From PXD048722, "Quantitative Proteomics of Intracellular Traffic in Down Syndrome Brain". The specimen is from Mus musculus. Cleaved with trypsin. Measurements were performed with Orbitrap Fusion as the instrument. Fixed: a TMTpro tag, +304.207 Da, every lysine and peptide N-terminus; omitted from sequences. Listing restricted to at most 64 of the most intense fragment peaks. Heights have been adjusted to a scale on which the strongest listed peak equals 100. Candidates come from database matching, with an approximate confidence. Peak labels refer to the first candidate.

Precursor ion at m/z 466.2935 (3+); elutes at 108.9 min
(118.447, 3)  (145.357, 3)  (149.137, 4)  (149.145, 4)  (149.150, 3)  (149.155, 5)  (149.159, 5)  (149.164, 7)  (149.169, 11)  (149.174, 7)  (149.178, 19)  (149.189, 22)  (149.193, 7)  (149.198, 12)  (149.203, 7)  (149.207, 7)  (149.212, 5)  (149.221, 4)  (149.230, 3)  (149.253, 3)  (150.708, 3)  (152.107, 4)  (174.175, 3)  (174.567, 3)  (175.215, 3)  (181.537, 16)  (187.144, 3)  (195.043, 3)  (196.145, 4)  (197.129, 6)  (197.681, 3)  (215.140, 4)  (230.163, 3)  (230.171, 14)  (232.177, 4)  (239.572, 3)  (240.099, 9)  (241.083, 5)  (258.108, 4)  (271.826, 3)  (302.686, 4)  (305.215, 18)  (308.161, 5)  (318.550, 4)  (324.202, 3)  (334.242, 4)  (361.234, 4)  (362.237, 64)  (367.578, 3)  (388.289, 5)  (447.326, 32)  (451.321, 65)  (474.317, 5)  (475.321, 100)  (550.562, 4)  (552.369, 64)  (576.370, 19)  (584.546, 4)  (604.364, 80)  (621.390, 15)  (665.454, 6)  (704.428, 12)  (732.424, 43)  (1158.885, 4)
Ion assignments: 187.144 internal LT-CO, 197.129 internal LT-H2O, 215.140 internal LT, 240.099 internal EQ-H2O, 258.108 internal EQ, 305.215 intact tag, 334.242 a1, 362.237 b1, 447.326 a2, 451.321 y1, 475.321 b2, 552.369 y2, 576.370 a3, 604.364 b3, 665.454 y3, 704.428 a4, 732.424 b4
Proposed peptide: GLEQLTK
Probability correct: 98%
Not ruled out: nothing close
Elemental formula: C50[13C]14H111N11[15N]4O18
Calculated monoisotopic mass: 1395.8583 Da
Mass error: +0.3 ppm
Bonds covered: 6 of 6
Neutral mass: 1395.859 Da